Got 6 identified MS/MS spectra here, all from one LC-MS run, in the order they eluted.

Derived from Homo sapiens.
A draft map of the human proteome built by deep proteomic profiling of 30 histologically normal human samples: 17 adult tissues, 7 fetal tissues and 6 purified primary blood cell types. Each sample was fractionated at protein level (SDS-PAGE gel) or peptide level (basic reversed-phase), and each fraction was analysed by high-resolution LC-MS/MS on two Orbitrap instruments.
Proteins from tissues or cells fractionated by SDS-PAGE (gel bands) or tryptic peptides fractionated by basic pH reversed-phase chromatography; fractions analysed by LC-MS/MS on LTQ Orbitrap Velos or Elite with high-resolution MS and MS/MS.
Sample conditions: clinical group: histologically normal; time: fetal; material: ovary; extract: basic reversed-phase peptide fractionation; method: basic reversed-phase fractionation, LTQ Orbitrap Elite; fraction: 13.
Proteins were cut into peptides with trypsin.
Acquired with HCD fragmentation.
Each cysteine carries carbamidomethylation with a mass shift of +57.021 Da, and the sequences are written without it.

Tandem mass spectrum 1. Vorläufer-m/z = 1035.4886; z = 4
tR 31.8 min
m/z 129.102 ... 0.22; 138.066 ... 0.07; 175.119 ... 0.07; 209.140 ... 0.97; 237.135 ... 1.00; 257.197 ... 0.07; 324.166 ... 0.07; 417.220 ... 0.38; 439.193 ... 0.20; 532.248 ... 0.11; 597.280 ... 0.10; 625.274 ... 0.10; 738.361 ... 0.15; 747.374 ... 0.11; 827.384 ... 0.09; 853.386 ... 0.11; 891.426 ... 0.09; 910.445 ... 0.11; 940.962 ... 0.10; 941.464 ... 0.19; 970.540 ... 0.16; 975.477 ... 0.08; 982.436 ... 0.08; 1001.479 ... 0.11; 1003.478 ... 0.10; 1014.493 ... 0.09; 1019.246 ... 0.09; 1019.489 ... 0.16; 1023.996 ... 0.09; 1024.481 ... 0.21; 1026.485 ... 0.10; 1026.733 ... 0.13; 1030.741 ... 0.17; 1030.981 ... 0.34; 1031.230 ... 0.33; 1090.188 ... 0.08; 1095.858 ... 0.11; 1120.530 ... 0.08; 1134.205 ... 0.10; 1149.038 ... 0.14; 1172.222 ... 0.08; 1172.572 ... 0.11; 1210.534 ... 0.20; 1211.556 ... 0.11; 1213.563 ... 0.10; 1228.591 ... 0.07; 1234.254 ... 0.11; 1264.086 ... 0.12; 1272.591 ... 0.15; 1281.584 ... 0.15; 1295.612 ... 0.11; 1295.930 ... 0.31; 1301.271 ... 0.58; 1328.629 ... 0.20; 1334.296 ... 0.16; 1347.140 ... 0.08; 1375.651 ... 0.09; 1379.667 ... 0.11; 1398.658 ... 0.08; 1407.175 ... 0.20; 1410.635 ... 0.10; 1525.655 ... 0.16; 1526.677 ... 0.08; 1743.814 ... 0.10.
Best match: HVSDWLDETNKGTKTEGETEVKKDEAGENYSKDQGGR at M+1 (prob. 90%)
Modified residues: none; Neutral mass: 4137.925 Da (M+1 peak)
Interpreted peaks: {"175.119": "y1", "209.140": "a2", "237.135": "b2", "257.197": "int(KK)", "324.166": "b3", "417.220": "y4", "439.193": "b4", "532.248": "y5", "597.280": "a5", "625.274": "b5", "738.361": "b6", "747.374": "y7", "827.384": "y15^2", "853.386": "b7", "891.426": "y16^2", "910.445": "y8", "940.962": "y17^2", "941.464": "y17^2 isotope", "982.436": "b8", "1024.481": "y9", "1030.741": "precursor-H2O^4", "1030.981": "precursor-NH3^4", "1031.230": "precursor-NH3^4 isotope", "1095.858": "y30^3", "1120.530": "y20^2", "1134.205": "y31^3", "1149.038": "y21^2", "1210.534": "y11", "1213.563": "y22^2", "1264.086": "y23^2", "1281.584": "y12", "1301.271": "y35^3", "1334.296": "y36^3", "1398.658": "y26-NH3^2", "1407.175": "y26^2", "1410.635": "y13", "1525.655": "y14"}

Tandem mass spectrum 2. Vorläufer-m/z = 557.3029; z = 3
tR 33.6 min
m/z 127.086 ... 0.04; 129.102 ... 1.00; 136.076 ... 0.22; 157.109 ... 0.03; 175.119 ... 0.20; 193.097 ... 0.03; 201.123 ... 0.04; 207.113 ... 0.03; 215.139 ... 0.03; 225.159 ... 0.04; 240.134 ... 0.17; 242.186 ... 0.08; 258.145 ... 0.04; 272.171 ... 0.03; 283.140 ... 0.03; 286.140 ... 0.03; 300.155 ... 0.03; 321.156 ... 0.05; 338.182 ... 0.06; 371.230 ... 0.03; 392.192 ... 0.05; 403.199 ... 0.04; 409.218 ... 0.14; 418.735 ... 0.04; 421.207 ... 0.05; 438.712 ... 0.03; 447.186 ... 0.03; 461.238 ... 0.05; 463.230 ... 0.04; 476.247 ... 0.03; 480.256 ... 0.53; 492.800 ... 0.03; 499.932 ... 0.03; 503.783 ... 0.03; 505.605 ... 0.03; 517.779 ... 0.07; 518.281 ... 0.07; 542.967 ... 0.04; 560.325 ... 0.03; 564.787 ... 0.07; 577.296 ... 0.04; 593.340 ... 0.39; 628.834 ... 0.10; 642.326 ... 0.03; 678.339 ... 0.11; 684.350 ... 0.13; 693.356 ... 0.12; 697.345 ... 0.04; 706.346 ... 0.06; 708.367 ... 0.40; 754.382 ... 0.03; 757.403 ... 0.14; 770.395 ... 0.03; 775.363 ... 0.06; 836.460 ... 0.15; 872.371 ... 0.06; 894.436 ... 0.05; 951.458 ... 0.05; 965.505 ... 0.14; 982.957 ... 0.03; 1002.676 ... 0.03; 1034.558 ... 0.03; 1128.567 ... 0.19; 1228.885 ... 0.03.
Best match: [Carbamyl]-LKEKYEKDIAAYR (prob. 99%)
Modified residues: carbamylation on the N-terminus; Precursor error: +2.0 ppm; Neutral mass: 1668.887 Da
Interpreted peaks: {"129.102": "a1", "136.076": "Y immonium", "157.109": "y1-H2O", "175.119": "y1", "240.134": "int(KE-H2O)", "258.145": "int(KE)", "300.155": "int(DIA)", "321.156": "y2-NH3", "338.182": "y2", "392.192": "y3-NH3", "403.199": "int(EKY-H2O)", "409.218": "y3", "418.735": "y7^2", "421.207": "int(EKY)", "463.230": "y4-NH3", "480.256": "y4", "564.787": "y9^2", "593.340": "y5", "628.834": "y10^2", "684.350": "y11-H2O^2", "693.356": "y11^2", "708.367": "y6", "757.403": "y12^2", "836.460": "y7", "965.505": "y8", "1128.567": "y9"}

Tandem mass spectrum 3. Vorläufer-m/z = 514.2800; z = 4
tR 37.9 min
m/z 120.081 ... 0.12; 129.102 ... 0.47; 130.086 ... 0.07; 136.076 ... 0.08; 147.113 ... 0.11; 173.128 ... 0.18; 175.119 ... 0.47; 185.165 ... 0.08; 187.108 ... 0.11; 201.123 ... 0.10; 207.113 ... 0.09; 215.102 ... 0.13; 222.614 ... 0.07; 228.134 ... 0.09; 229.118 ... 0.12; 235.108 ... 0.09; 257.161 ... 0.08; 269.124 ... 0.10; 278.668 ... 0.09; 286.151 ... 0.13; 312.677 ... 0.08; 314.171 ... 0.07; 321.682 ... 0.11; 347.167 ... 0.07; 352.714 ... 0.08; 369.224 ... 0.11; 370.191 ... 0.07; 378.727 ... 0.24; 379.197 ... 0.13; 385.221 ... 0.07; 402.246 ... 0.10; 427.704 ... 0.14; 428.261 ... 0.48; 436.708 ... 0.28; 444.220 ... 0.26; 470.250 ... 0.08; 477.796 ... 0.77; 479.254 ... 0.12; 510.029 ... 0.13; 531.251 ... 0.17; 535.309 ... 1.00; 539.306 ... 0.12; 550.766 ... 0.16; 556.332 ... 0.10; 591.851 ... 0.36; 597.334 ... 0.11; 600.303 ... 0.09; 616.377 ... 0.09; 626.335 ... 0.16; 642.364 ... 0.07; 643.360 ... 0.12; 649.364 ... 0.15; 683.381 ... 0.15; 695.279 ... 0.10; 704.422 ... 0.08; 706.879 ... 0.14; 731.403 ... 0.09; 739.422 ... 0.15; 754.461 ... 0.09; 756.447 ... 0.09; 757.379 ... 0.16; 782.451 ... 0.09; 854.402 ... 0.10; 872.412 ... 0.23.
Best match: ERVKEDDLDVVLSPQRR (prob. 99%)
Modified residues: none; Precursor error: -0.4 ppm; Neutral mass: 2053.091 Da
Interpreted peaks: {"173.128": "int(LS-CO)", "175.119": "y1", "187.108": "int(DV-CO)", "201.123": "int(LS)", "215.102": "int(DV)", "229.118": "int(DL)", "257.161": "b4^2", "269.124": "b2-NH3", "278.668": "y4^2", "286.151": "b2", "312.677": "b5-H2O^2", "314.171": "int(DVV)", "321.682": "b5^2", "370.191": "b6-H2O^2", "378.727": "y6^2", "379.197": "b6^2", "385.221": "b3", "427.704": "b7-H2O^2", "428.261": "y7^2", "436.708": "b7^2", "477.796": "y8^2", "510.029": "precursor-NH3^4", "535.309": "y9^2", "539.306": "y4-NH3", "550.766": "b9^2", "556.332": "y4", "591.851": "y10^2", "600.303": "b10^2", "626.335": "y5-NH3", "643.360": "y5", "649.364": "y11^2", "706.879": "y12^2", "739.422": "y6-NH3", "756.447": "y6", "757.379": "b6", "854.402": "b7-H2O", "872.412": "b7"}

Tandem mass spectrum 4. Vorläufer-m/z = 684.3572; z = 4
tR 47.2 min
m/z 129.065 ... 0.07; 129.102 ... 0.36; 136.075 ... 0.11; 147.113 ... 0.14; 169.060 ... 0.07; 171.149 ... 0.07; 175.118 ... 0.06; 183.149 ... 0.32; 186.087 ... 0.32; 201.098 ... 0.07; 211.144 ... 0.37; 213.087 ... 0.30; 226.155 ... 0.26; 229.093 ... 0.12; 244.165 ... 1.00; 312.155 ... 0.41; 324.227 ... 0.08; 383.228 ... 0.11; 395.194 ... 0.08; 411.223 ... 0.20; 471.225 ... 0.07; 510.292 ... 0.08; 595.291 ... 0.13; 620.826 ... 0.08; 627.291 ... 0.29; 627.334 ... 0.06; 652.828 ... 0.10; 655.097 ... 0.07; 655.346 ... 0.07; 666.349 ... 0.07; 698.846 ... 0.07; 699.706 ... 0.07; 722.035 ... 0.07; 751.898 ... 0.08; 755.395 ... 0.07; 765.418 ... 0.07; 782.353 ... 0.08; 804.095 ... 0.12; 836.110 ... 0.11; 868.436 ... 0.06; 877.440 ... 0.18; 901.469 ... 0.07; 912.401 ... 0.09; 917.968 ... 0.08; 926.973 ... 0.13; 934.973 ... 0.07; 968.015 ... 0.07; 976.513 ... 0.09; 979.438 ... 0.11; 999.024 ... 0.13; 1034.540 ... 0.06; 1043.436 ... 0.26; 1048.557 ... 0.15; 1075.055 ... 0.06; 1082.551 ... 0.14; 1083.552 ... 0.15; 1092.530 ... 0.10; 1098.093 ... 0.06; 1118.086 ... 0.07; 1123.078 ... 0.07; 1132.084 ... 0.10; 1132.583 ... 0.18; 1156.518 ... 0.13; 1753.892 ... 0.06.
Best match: [Carbamyl]-GQPDVVVKEDEEYKRVDFSKVPK (prob. 90%)
Modified residues: carbamylation on the N-terminus; Precursor error: +0.9 ppm; Neutral mass: 2733.400 Da
Interpreted peaks: {"129.102": "y1-H2O", "136.075": "Y immonium", "147.113": "y1", "201.098": "a2", "226.155": "y2-H2O", "229.093": "b2", "244.165": "y2", "312.155": "int(PDV)", "411.223": "int(PDVV)", "510.292": "int(PDVVV)", "627.334": "y21^4", "666.349": "y16^3", "765.418": "y19^3", "836.110": "y21^3", "934.973": "y15^2", "999.024": "y16^2", "1048.557": "y17^2", "1092.530": "b10-H2O", "1098.093": "y18^2"}

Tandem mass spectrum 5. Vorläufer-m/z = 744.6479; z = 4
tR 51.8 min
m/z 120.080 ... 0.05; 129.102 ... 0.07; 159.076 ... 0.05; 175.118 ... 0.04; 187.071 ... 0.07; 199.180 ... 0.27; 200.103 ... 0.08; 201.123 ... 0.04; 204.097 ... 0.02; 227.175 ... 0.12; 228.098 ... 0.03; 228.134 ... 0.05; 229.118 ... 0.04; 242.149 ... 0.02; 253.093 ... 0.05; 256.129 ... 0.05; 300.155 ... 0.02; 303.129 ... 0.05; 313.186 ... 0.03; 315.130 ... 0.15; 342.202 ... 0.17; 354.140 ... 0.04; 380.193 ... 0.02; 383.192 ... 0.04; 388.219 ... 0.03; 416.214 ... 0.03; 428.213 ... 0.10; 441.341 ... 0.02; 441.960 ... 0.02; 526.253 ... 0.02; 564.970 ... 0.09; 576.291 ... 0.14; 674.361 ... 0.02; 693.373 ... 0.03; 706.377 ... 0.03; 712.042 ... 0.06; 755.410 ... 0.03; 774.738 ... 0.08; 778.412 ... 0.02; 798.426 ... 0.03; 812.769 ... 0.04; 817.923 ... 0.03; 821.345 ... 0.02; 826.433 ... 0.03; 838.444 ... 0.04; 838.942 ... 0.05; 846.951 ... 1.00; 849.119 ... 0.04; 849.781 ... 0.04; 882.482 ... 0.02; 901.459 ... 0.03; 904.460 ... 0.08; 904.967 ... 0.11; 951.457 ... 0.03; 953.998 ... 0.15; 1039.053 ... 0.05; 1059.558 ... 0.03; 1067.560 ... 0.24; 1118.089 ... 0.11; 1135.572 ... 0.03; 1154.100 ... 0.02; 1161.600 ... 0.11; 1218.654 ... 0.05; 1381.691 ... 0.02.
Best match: LLDAQLSTGGIVDPSKSHRVPLDVACAR (prob. 90%)
Modified residues: only the fixed ones; Precursor error: -1.1 ppm; Neutral mass: 2974.562 Da
Interpreted peaks: {"159.076": "int(TG)", "175.118": "y1", "187.071": "int(DA)", "199.180": "a2", "200.103": "int(AQ)", "201.123": "int(LS)", "227.175": "b2", "228.134": "int(GGI)", "229.118": "int(LD)", "242.149": "int(QL)", "300.155": "int(LDA)", "303.129": "int(STGG)", "313.186": "int(AQL)", "315.130": "int(DAQ)", "342.202": "b3", "428.213": "int(LDAQ)", "564.970": "y15^3", "576.291": "y5", "693.373": "int(PSKSHR)", "712.042": "y20^3", "774.738": "y22^3", "798.426": "b16^2", "838.444": "y15-NH3^2", "838.942": "y15-NH3^2 isotope", "846.951": "y15^2", "901.459": "y8", "904.460": "y16^2", "904.967": "y16^2 isotope", "953.998": "y17^2", "1039.053": "y19^2", "1067.560": "y20^2", "1118.089": "y21^2", "1161.600": "y22^2"}

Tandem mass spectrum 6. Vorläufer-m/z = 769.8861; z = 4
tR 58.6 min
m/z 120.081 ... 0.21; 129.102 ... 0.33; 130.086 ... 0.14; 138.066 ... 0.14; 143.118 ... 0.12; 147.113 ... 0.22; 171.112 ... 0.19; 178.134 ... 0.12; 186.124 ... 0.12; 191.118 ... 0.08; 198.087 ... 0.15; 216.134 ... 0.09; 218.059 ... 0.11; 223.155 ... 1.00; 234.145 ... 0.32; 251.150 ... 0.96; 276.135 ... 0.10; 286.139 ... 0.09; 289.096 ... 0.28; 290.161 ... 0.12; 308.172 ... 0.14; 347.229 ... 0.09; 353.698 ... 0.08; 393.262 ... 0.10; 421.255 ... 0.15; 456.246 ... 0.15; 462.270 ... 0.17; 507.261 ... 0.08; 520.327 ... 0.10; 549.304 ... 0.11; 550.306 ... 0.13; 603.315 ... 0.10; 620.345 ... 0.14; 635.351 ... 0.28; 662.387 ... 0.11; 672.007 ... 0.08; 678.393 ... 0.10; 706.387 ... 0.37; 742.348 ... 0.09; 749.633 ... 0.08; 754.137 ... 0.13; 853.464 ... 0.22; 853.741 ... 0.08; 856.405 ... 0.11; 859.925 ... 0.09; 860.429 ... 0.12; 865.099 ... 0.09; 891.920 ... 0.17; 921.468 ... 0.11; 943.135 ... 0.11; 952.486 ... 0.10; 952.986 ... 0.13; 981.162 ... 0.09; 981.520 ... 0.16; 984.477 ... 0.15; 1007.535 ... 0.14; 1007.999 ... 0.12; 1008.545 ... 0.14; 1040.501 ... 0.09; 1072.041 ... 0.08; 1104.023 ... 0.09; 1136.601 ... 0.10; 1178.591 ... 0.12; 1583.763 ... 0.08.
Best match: HLGIVDAFQQGKADLSAM[Oxidation]SAERDLCLSK (prob. 99%)
Modified residues: oxidation on M18; Precursor error: +1.1 ppm; Neutral mass: 3075.515 Da
Interpreted peaks: {"120.081": "F immonium", "129.102": "y1-H2O", "130.086": "y1-NH3", "143.118": "int(LG-CO)", "147.113": "y1", "171.112": "int(LG)", "186.124": "int(GK)", "216.134": "y2-H2O", "223.155": "a2", "234.145": "y2", "251.150": "b2", "276.135": "int(FQ)", "286.139": "int(VDA)", "290.161": "b3-H2O", "308.172": "b3", "347.229": "y3", "353.698": "b7^2", "393.262": "a4", "421.255": "b4", "507.261": "y4", "520.327": "b5", "603.315": "y5-NH3", "620.345": "y5", "635.351": "b6", "678.393": "a7", "706.387": "b7", "742.348": "y13^2", "853.464": "b8", "856.405": "y15^2", "859.925": "y16-CH4SO^2", "860.429": "y16-CH4SO^2 isotope", "891.920": "y16^2", "952.486": "y18-CH4SO^2", "952.986": "y18-CH4SO^2 isotope", "981.520": "b9", "984.477": "y18^2", "1104.023": "y20-NH3^2", "1178.591": "y10"}